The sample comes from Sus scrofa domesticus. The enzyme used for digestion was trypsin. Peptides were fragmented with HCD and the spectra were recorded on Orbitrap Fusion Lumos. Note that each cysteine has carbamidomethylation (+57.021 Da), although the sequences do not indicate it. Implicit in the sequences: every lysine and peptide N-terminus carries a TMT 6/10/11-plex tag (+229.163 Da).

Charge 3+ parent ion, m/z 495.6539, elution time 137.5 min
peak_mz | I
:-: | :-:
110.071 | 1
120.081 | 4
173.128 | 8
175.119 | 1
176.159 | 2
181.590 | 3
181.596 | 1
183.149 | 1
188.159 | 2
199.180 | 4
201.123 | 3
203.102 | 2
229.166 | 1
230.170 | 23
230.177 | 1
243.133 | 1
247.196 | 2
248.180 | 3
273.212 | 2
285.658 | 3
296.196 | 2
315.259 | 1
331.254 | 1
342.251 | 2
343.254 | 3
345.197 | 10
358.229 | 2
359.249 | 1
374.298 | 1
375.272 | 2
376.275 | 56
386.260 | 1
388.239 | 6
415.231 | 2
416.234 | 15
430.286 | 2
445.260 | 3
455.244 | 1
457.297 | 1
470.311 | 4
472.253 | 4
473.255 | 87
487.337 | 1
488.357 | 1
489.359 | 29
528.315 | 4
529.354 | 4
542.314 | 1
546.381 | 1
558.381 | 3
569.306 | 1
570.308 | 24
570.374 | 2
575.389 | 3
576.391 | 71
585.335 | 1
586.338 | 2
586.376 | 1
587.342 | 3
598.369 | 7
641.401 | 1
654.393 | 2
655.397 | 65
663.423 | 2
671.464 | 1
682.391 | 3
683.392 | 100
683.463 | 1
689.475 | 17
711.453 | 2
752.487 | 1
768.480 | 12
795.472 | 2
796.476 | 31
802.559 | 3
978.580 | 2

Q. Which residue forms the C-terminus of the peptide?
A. K = lysine.

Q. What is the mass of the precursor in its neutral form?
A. From (m/z − 1.00728) × 3 we get 1483.940 Da.

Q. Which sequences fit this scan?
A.
1. DAGPLLISLK (confidence 99%)

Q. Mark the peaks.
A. 173.128 internal IS-CO | 201.123 internal IS | 230.170 whole tag | 345.197 b1 | 359.249 y1-NH3 | 376.275 y1 | 388.239 a2 | 416.234 b2 | 445.260 a3 | 455.244 b3-H2O | 473.255 b3 | 489.359 y2 | 542.314 a4 | 558.381 y3-H2O | 570.308 b4 | 576.391 y3 | 655.397 a5 | 671.464 y4-H2O | 683.392 b5 | 689.475 y4 | 768.480 a6 | 796.476 b6 | 802.559 y5 | 978.580 b8-H2O